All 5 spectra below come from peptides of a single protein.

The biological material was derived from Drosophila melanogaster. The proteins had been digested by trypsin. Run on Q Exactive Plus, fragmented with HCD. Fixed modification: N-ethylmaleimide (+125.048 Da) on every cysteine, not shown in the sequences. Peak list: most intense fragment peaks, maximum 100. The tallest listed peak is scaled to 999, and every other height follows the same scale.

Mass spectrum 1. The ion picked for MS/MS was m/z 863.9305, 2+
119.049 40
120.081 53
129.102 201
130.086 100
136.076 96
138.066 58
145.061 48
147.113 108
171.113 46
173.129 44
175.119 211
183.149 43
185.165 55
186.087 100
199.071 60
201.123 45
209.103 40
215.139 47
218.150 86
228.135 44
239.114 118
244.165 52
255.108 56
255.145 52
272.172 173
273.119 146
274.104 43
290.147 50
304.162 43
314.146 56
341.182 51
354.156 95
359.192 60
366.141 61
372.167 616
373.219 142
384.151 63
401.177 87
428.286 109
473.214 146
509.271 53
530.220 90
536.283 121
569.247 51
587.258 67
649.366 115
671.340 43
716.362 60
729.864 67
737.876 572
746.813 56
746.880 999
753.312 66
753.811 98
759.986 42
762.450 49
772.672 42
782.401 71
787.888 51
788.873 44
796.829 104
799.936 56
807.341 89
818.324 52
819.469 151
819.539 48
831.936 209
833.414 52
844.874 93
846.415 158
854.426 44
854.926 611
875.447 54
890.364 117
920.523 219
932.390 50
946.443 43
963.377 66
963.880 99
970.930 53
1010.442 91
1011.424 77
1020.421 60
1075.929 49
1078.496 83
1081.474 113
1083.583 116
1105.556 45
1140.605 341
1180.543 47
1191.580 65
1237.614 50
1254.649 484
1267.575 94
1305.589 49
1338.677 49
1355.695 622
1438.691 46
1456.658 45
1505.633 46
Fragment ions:
175.119  y(1)
272.172  y(2)
373.219  y(3)
536.283  y(4)
649.366  y(5)
762.450  y(6)
819.469  y(7)
920.523  y(8)
1083.583  y(9)
1140.605  y(10)
1254.649  y(11)
1355.695  y(12)
746.880  y(13)^2
782.401  y(14)^2
372.167  b(3)
473.214  b(4)
587.258  b(5)
807.341  b(7)
1078.496  b(10)
1191.580  b(11)
255.145  y(2)-NH3
1237.614  y(11)-NH3
1338.677  y(12)-NH3
737.876  y(13)-H2O^2
354.156  b(3)-H2O
569.247  b(5)-H2O
854.926  precursor-H2O^2
171.113  internal-GL
209.103  internal-AH
239.114  internal-HT
255.108  internal-TNG-H2O
273.119  internal-TNG
136.076  immonium Y
Rank 1: YAHTNGYTGLLYTPR
Probability: 0.99

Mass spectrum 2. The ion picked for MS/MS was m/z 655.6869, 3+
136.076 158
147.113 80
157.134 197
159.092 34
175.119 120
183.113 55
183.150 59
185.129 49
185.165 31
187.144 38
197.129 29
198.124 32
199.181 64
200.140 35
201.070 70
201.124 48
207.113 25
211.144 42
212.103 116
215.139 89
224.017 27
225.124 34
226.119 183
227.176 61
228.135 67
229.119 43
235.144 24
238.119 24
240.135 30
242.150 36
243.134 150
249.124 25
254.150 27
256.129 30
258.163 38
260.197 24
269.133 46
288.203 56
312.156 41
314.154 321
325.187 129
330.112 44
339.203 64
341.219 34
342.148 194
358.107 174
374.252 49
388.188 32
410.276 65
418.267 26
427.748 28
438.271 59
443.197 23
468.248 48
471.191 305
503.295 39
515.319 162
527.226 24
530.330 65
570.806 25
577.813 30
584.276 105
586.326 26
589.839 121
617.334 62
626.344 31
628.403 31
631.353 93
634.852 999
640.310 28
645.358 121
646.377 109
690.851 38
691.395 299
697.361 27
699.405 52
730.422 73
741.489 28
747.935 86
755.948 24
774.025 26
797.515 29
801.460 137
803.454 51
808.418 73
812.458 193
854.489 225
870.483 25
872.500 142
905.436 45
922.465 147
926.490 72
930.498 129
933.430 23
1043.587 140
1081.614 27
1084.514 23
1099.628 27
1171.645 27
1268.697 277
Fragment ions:
147.113  y(1)
374.252  y(3)
503.295  y(4)
631.353  y(5)
730.422  y(6)
801.460  y(7)
930.498  y(8)
1043.587  y(9)
1171.645  y(10)
586.326  y(10)^2
1268.697  y(11)
634.852  y(11)^2
691.395  y(12)^2
747.935  y(13)^2
812.458  y(14)^2
926.490  y(15)^2
342.148  b(2)
471.191  b(3)
584.276  b(4)
697.361  b(5)
922.465  b(7)
577.813  y(10)-NH3^2
626.344  y(11)-NH3^2
803.454  y(14)-H2O^2
314.154  a(2)
443.197  a(3)
183.150  internal-LP-CO
198.124  internal-PQ-CO
199.181  internal-LL-CO
200.140  internal-VQ-CO
211.144  internal-LP
215.139  internal-EL-CO
225.124  internal-EL-H2O
226.119  internal-PQ
227.176  internal-LL
228.135  internal-VQ
242.150  internal-QL
243.134  internal-EL
330.112  internal-CE-CO
339.203  internal-LPQ
358.107  internal-CE
468.248  internal-PQLE
Rank 1: LCELLPQLEAVQEARK
Probability: 0.99

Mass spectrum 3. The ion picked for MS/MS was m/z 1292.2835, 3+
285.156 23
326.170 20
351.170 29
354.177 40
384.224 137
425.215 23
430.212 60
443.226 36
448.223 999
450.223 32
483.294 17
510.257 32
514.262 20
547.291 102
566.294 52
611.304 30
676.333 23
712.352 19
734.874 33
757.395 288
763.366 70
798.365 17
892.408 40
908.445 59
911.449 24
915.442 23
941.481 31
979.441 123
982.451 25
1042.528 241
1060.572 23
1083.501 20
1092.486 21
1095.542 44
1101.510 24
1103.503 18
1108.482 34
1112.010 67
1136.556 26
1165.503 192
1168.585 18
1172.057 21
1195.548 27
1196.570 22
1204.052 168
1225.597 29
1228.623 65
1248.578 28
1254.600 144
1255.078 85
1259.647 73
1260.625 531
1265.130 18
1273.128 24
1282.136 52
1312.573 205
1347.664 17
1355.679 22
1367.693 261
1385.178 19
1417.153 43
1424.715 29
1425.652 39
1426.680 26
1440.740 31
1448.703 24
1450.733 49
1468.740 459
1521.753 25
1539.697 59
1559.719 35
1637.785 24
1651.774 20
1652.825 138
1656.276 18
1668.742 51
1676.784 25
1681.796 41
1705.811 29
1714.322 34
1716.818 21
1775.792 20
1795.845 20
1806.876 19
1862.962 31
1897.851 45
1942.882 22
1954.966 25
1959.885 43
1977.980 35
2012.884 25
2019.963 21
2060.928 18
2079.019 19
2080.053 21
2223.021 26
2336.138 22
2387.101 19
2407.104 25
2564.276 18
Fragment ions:
351.170  y(3)
448.223  y(4)
547.291  y(5)
676.333  y(6)
763.366  y(7)
892.408  y(8)
979.441  y(9)
1108.482  y(10)
1165.503  y(11)
1312.573  y(12)
1425.652  y(13)
1539.697  y(14)
1668.742  y(15)
1897.851  y(17)
2012.884  y(18)
2223.021  y(20)
1112.010  y(20)^2
2407.104  y(22)
1204.052  y(22)^2
1417.153  y(26)^2
1559.719  y(29)^2
1637.785  y(30)^2
1716.818  y(32)^2
1795.845  y(34)^2
285.156  b(4)
443.226  b(6)
514.262  b(7)
757.395  b(9)
941.481  b(11)
1042.528  b(12)
1254.600  b(14)
1367.693  b(15)
1468.740  b(16)
734.874  b(16)^2
1652.825  b(18)
1862.962  b(20)
1977.980  b(21)
2079.019  b(22)
2336.138  b(24)
1225.597  b(25)^2
1282.136  b(26)^2
1355.679  b(27)^2
1448.703  b(29)^2
1714.322  b(34)^2
384.224  y(4)-CH4SO
430.212  y(4)-H2O
483.294  y(5)-CH4SO
915.442  y(9)-CH4SO
1101.510  y(11)-CH4SO
1248.578  y(12)-CH4SO
1103.503  y(20)-NH3^2
1172.057  y(22)-CH4SO^2
1195.548  y(22)-NH3^2
354.177  b(5)-H2O
425.215  b(6)-H2O
1450.733  b(16)-H2O
1095.542  b(23)-NH3^2
1273.128  b(26)-H2O^2
1656.276  b(33)-NH3^2
1705.811  b(34)-NH3^2
1440.740  a(16)
326.170  internal-PDI
510.257  internal-PSPLD
611.304  internal-PSTPDI
Rank 1: AAAASAASRPSTPDITPSPLDTQENIFGESESEVPM[Oxidation]GK
Probability: 0.99

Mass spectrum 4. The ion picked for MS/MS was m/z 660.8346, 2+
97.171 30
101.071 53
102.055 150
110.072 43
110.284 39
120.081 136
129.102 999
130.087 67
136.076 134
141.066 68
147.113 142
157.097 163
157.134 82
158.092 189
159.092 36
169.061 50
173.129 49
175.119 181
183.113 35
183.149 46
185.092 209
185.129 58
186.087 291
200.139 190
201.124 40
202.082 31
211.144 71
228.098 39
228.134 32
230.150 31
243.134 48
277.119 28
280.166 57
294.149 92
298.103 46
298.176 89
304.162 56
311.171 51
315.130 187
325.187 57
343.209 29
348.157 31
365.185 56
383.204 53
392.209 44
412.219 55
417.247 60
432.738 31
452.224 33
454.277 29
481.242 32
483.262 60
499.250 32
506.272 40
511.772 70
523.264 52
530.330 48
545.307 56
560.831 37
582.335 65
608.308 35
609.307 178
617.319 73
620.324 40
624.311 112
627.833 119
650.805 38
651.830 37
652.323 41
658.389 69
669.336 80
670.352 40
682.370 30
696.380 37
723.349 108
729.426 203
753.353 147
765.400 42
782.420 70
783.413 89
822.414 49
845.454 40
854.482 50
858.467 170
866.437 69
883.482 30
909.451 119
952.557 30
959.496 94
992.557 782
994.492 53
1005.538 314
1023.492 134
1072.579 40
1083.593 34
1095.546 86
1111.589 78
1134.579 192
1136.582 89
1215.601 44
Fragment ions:
147.113  y(1)
294.149  y(2)
365.185  y(3)
609.307  y(5)
723.349  y(6)
822.414  y(7)
909.451  y(8)
1023.492  y(9)
1136.582  y(10)
617.319  y(11)^2
185.092  b(2)
298.176  b(3)
412.219  b(4)
499.250  b(5)
129.102  y(1)-H2O
130.087  y(1)-NH3
230.150  y(2)-CH4SO
277.119  y(2)-NH3
348.157  y(3)-NH3
545.307  y(5)-CH4SO
845.454  y(8)-CH4SO
959.496  y(9)-CH4SO
1072.579  y(10)-CH4SO
608.308  y(11)-H2O^2
280.166  b(3)-H2O
481.242  b(5)-H2O
157.097  a(2)
651.830  precursor-H2O^2
652.323  precursor-NH3^2
311.171  internal-VNP
325.187  internal-PLN
120.081  immonium F
Rank 1: SPLNSVNPFAM[Oxidation]K
Probability: 0.99

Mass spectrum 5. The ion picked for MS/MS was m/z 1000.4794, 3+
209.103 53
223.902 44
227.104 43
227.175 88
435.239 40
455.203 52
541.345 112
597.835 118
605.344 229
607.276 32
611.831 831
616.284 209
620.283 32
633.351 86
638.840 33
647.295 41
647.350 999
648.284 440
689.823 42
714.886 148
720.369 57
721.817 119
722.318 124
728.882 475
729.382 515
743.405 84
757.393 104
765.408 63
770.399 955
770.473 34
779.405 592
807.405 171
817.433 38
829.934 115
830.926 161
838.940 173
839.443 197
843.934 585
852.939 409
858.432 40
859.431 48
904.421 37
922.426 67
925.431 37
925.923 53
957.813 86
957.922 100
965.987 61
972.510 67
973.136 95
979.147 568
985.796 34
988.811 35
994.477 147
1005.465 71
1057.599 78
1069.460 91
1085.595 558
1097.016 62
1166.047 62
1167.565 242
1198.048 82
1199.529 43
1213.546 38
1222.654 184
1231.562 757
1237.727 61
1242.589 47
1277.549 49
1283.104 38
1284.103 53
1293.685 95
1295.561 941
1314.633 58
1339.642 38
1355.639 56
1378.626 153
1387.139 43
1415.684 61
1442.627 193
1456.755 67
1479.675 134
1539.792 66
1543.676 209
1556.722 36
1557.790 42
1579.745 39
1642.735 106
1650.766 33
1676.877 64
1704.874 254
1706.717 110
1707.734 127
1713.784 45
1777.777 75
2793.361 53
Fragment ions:
435.239  y(3)
605.344  y(5)
720.369  y(6)
807.405  y(7)
922.426  y(8)
1069.460  y(9)
1295.561  y(11)
648.284  y(11)^2
1442.627  y(12)
721.817  y(12)^2
1543.676  y(13)
1777.777  y(15)
957.922  y(16)^2
1387.139  y(24)^2
227.175  b(2)
972.510  b(9)
1085.595  b(10)
1222.654  b(11)
611.831  b(11)^2
1293.685  b(12)
647.350  b(12)^2
1456.755  b(13)
728.882  b(13)^2
1557.790  b(14)
779.405  b(14)^2
1704.874  b(15)
852.939  b(15)^2
965.987  b(17)^2
1097.016  b(19)^2
1198.048  b(21)^2
1283.104  b(23)^2
1339.642  b(24)^2
541.345  y(5)-CH4SO
743.405  y(7)-CH4SO
858.432  y(8)-CH4SO
904.421  y(8)-H2O
1231.562  y(11)-CH4SO
1277.549  y(11)-H2O
616.284  y(11)-CH4SO^2
689.823  y(12)-CH4SO^2
1479.675  y(13)-CH4SO
1642.735  y(14)-CH4SO
1713.784  y(15)-CH4SO
925.923  y(16)-CH4SO^2
1005.465  y(17)-H2O^2
1378.626  y(24)-NH3^2
638.840  b(12)-NH3^2
1539.792  b(14)-H2O
770.399  b(14)-H2O^2
843.934  b(15)-H2O^2
1057.599  a(10)
1676.877  a(15)
979.147  precursor-CH4SO^3
994.477  precursor-H2O^3
209.103  internal-HA
227.104  internal-PE
722.318  y(12)^2 iso1
729.382  b(13)^2 iso1
Rank 1: LLASTDRNTIHAYTFPEM[Oxidation]DSDGILM[Oxidation]R
Probability: 0.99

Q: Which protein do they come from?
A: Chromosome transmission fidelity 4 (Ctf4, Q494K2).

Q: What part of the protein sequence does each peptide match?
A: YAHTNGYTGLLYTPR (10-24), LLASTDRNTIHAYTFPEMDSDGILMR (67-92), LCELLPQLEAVQEARK (751-766), AAAASAASRPSTPDITPSPLDTQENIFGESESEVPMGK (821-858), SPLNSVNPFAMK (864-875).

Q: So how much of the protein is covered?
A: Coverage: 107 of 895 residues, 12%.